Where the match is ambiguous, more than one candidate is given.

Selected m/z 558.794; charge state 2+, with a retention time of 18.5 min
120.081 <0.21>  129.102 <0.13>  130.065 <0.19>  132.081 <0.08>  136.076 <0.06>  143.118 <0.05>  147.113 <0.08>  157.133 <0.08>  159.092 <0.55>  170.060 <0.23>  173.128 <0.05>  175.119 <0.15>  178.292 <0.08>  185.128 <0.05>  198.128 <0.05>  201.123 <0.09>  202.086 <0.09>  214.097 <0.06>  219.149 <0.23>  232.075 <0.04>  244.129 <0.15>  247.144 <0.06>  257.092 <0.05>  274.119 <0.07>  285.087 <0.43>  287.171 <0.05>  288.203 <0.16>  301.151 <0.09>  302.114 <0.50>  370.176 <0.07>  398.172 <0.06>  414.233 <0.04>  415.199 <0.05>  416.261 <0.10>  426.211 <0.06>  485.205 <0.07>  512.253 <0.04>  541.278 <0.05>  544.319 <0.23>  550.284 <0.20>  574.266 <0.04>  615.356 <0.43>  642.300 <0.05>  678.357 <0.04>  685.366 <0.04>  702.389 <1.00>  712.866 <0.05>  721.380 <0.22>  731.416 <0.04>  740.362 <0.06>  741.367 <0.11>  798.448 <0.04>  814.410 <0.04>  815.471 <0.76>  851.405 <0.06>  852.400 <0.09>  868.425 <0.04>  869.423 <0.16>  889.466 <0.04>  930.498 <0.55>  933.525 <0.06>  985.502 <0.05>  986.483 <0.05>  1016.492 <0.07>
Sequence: WDLSAQQIR (confidence 99%)
Modifications: none
Explained intensity: 54%
Bond coverage: 8 of 8
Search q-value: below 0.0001
Source protein: Thimet oligopeptidase (Thop1, Q8C1A5)
Protein positions: 26-34
Taxon: Mus musculus
Precursor neutral mass: 1115.573 Da
Order not shown by the fragments: none
Fragment assignments: 702.389 y6, 815.471 y7, 930.498 y8, 159.092 imm(W), 302.114 b2, 615.356 y5, 544.319 y4, 550.284 precursor-NH3^2, 288.203 y2, 175.119 y1, 416.261 y3, 201.123 LS internal, 274.119 a2, 415.199 b3, 173.128 LS-CO internal, 685.366 y6-NH3, 798.448 y7-NH3

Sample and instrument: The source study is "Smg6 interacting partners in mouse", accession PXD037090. The sample under study is from Mus musculus. The protein sample was treated with trypsin for digestion. Fragmentation by HCD; spectra measured on LTQ Orbitrap Elite.